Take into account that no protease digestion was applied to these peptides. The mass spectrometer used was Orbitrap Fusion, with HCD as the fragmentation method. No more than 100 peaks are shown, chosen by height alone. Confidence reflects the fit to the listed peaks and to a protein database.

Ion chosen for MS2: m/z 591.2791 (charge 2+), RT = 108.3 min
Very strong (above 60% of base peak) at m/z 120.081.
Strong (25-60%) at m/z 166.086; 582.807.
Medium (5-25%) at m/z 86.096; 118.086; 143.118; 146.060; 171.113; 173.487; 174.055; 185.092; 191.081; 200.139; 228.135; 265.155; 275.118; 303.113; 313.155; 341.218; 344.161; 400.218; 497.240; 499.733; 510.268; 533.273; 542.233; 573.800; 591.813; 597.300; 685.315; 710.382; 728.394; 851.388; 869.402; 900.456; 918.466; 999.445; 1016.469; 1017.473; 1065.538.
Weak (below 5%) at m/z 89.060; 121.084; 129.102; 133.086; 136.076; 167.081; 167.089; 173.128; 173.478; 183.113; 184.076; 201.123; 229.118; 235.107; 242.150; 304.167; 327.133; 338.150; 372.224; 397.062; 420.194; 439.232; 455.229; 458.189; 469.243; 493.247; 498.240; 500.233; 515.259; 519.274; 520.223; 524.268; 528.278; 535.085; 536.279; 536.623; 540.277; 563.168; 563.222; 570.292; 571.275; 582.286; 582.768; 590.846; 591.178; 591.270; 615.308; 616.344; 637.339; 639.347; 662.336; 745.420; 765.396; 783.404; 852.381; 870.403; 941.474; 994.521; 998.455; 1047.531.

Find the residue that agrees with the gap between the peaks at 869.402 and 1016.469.
The spacing of 147.067 matches phenylalanine (F), whose residue mass is 147.068.

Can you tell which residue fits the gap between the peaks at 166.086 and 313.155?
The observed gap, 147.069, agrees with the residue mass of phenylalanine (F), 147.068.

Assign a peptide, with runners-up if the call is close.
#1 NLLDNDPSFF	99%

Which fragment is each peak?
120.081: imm F; 166.086: y1; 1016.469: b9; 200.139: a2; 86.096: imm L/I; 313.155: y2; 685.315: b6; 869.402: b8; 999.445: b9-NH3; 851.388: b8-H2O; 228.135: b2; 341.218: b3; 1017.473: b9 isotope; 497.240: y4; 852.381: b8-NH3; 582.768: prec-NH3 2+; 167.089: y1 isotope; 121.084: imm F isotope; 870.403: b8 isotope; 570.292: b5; 998.455: b9-H2O; 458.189: int. LDND; 498.240: y4 isotope

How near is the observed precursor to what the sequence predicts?
The calculated value is m/z 591.2773, and the resulting error is +3.0 ppm.

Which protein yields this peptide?
NEDD8-activating enzyme E1 regulatory subunit (NAE1, Q13564), residues 111 to 120.

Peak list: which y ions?
y1, y2 and y4.